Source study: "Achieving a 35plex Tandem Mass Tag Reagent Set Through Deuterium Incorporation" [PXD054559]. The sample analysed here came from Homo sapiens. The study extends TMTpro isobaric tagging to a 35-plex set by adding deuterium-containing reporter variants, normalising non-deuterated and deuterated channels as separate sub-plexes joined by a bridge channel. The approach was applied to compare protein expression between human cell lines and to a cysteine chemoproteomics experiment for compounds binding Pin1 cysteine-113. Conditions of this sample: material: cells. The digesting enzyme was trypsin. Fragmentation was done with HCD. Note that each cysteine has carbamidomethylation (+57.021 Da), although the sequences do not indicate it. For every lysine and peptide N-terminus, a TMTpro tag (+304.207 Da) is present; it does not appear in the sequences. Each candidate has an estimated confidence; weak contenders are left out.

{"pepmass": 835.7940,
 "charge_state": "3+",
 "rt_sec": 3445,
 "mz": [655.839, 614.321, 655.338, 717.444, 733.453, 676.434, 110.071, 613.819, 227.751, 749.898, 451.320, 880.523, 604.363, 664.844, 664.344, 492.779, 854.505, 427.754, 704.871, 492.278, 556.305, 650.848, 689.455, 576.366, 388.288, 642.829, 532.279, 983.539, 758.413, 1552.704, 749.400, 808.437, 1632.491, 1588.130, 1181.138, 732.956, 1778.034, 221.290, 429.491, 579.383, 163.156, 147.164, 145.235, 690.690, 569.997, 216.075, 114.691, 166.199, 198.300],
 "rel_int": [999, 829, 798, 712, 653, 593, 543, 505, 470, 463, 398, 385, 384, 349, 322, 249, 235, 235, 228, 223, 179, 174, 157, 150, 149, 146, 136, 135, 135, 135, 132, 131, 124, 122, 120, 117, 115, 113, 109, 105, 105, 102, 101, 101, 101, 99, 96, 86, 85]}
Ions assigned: 110.071: immonium H, 427.754: b5²⁺, 451.320: y1, 492.278: b6²⁺, 492.779: b6²⁺ M+1, 556.305: b7²⁺, 576.366: a3, 579.383: y2, 604.363: b3, 613.819: b8²⁺, 655.338: b9-H2O²⁺, 655.839: b9-NH3²⁺, 664.344: b9²⁺, 664.844: b9²⁺ M+1, 676.434: y3, 689.455: a4, 704.871: b10-H2O²⁺, 717.444: b4, 733.453: y4, 749.400: b11²⁺, 854.505: b5, 880.523: y5, 983.539: b6
Plausible peptides:
* EGLIHEQDTVAQFGPQK | 99%
Mods: only the fixed ones
Elemental formula: C99[13C]14H179N25[15N]4O34
Mass error: +3.2 ppm
Share of listed intensity explained: 66%
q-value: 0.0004
Protein: Gamma-tubulin complex component 5 (TUBGCP5, Q96RT8)
Position in protein: 857-873
Organism: Homo sapiens
Measured neutral mass: 2504.360 Da